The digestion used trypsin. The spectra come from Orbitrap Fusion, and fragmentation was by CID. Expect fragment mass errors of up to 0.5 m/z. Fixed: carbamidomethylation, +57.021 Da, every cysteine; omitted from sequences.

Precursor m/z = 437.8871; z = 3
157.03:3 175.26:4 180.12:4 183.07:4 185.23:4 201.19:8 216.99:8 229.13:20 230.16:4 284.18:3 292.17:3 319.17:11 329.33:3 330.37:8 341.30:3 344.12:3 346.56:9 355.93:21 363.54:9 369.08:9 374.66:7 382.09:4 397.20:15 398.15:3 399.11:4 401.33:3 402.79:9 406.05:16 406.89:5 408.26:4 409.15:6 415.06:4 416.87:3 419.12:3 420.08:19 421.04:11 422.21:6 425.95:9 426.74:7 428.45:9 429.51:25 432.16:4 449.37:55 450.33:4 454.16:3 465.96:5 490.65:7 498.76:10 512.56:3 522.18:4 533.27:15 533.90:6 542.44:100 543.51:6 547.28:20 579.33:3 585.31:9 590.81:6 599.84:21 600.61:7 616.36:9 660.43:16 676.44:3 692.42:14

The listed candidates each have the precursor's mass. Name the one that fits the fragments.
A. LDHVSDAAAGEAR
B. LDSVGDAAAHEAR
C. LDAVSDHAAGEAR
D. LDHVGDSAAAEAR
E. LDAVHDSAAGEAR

The answer is B.

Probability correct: 0.99
Fragment annotation: y1 (175.26); a2 (201.19); b2 (229.13); y7^2+ (363.54); b4-18 (397.20); b4-18 isotope (398.15); y9^2+ (449.37); y10^2+ (498.76); y11^2+ (542.44); y12^2+ (599.84)